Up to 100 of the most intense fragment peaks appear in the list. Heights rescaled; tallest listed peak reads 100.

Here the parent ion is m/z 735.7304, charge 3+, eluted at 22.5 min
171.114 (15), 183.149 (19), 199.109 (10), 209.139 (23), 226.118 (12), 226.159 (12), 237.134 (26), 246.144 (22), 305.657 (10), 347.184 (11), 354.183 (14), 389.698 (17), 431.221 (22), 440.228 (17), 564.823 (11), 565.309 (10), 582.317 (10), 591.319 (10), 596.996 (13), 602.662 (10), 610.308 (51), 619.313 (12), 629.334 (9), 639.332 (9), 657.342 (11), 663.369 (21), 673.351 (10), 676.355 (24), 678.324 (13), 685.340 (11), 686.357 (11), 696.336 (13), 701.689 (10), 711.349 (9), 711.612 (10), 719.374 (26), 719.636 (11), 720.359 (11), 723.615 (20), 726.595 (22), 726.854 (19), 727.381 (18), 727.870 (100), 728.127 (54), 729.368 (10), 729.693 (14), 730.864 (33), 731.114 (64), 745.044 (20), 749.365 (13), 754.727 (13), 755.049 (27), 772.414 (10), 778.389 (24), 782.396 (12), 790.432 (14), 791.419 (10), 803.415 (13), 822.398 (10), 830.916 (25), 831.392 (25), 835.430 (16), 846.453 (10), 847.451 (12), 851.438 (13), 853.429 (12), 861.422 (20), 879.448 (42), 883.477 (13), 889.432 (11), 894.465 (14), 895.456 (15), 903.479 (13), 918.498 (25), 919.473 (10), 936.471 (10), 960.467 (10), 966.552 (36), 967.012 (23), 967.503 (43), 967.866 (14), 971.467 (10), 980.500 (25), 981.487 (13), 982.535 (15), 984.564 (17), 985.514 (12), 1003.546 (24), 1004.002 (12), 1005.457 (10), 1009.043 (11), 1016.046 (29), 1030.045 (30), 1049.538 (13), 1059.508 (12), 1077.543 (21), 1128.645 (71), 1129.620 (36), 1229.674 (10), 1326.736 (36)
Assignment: TRHSQPATPTPLQSRTSIVQ
How sure: 99%
Other contenders: n/a
Precursor mass error: +1.4 ppm | Matched intensity: 24% | From protein: PDZ and LIM domain protein 7 (PDLIM7, Q9NR12) | Residues: 244-263 | Organism: Homo sapiens
Annotation:
246.144 y2
305.657 b5^2
354.183 b6^2
389.698 b7^2
431.221 b8-H2O^2
440.228 b8^2
564.823 y10^2
610.308 b5
778.389 b7
790.432 y7
861.422 b8-H2O
879.448 b8
918.498 y8
1030.045 b19^2
1077.543 b10
1128.645 y10
1229.674 y11
1326.736 y12

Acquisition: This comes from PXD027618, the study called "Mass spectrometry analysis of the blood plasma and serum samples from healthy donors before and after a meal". Sample: Homo sapiens. Healthy donors gave serum before a meal and 3, 5, 7 and 9 h after a meal to follow how microbiota-derived (non-human) peptides in the bloodstream change over time after food intake. Serum peptidomes were searched against a combined human and human-microbiota protein database. The peptides went into the measurement without being digested by a protease. The instrument used was Q Exactive HF.